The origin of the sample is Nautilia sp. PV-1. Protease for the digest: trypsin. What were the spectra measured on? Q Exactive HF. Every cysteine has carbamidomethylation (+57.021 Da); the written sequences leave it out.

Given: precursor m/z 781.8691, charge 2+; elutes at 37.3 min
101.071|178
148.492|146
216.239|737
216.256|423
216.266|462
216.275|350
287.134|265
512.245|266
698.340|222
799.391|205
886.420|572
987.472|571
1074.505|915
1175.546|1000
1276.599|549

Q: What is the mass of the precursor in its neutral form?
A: Take the m/z, subtract 1.00728, multiply what remains by 2, and you get 1561.724 Da.

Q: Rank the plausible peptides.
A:
1. TGQTTSTSTSVSYSR (99%)

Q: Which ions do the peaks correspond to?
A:
- y4+, 512.245
- y6+, 698.340
- y7+, 799.391
- y8+, 886.420
- y9+, 987.472
- y10+, 1074.505
- y11+, 1175.546
- y12+, 1276.599
- b3+, 287.134
- imm. Q, 101.071

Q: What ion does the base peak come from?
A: At m/z 1175.546: y11+, corresponding to the last 11 residues (TSTSTSVSYSR), charge 1+.

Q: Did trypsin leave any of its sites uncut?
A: Missed sites: 0.

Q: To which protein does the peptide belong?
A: GspD (NAMH_0007, B9L741, Nautilia profundicola), residues 422 to 436.

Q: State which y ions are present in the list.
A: y4, y6, y7, y8, y9, y10, y11 and y12.